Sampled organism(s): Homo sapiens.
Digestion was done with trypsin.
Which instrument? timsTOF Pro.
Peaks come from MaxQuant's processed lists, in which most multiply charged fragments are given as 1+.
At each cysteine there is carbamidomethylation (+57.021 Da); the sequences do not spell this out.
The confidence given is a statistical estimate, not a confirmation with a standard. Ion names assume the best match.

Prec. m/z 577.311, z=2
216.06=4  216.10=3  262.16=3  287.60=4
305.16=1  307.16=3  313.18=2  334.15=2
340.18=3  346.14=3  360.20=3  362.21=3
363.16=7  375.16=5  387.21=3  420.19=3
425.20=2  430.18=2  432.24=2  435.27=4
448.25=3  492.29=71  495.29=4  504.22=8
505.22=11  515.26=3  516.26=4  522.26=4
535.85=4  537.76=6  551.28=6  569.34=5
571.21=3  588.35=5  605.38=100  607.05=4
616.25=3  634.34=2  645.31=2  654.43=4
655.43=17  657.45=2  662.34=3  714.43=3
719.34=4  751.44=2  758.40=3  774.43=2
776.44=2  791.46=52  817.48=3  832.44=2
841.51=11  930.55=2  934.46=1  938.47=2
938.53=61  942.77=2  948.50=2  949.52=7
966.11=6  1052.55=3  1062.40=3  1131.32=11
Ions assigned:
216.10	b2
305.16	y2-NH3
346.14	b3-NH3
435.27	y3
492.29	y4
588.35	y5-NH3
605.38	y5
634.34	a5
645.31	b5-NH3
662.34	b5
719.34	b6
774.43	y6-NH3
791.46	y6
832.44	b7
938.53	y7
Sequence: TNFWIGLFR (secure)
Calculated monoisotopic mass: 1152.6080 Da; Intensity explained: 61%; Bond coverage: 6 of 8; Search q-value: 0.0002; Source protein: Macrophage mannose receptor 1 (MRC1, P22897); Position in protein: 1293-1301; Protein's organism: Homo sapiens; Order not shown by the fragments: T1-N2, F8-R9